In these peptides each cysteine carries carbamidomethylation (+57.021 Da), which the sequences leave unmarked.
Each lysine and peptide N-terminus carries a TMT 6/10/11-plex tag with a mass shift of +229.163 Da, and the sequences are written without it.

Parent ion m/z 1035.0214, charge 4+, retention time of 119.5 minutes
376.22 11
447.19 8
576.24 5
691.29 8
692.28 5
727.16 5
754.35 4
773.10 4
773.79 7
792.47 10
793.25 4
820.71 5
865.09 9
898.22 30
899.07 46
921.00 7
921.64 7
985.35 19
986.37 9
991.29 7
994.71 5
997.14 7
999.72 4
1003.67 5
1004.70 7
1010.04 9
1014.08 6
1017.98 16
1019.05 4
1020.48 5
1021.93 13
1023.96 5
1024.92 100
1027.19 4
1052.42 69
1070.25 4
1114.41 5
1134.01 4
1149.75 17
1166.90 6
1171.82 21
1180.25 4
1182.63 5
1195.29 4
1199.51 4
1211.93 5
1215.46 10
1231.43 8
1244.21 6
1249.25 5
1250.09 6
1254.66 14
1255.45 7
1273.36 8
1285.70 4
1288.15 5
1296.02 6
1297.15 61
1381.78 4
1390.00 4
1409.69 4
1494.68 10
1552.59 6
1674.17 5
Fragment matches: y1+ = 376.22 | y2+ = 447.19 | y3+ = 576.24 | y4+ = 691.29 | y5+ = 792.47 | b13++ = 898.22 | b7+ = 985.35 | b7+ iso1 = 986.37 | y16++ = 1017.98 | b16++ = 1052.42 | y19++ = 1171.82 | b19++ = 1215.46 | b22++ = 1409.69 | b24++ = 1494.68
Proposed sequence: NGEVLGWPENQWRPPLPDNYPEGIDLETDEAK
Est. probability: 99%
Close rivals: none found
Modified residues: only the fixed ones; Molecular formula: C180[13C]8H280N44[15N]2O59; Theoretical neutral mass: 4136.0533 Da; Intensity explained: 32%; Bonds covered: 11 of 31; Measured neutral mass: 4136.056 Da; Order not shown by the fragments: N1-W7, P8-R13, P14-L16, P17-N19, Y20-E22, G23-I24, D25-E27

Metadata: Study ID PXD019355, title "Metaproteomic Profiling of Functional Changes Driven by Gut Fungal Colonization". Biological source: Mus musculus. Conditions of this sample: material: jejunal tissue. Proteins were proteolysed with trypsin. Instrument = Orbitrap Fusion Lumos; fragmentation = CID. The fragment scans are low resolution (about ±0.5 m/z).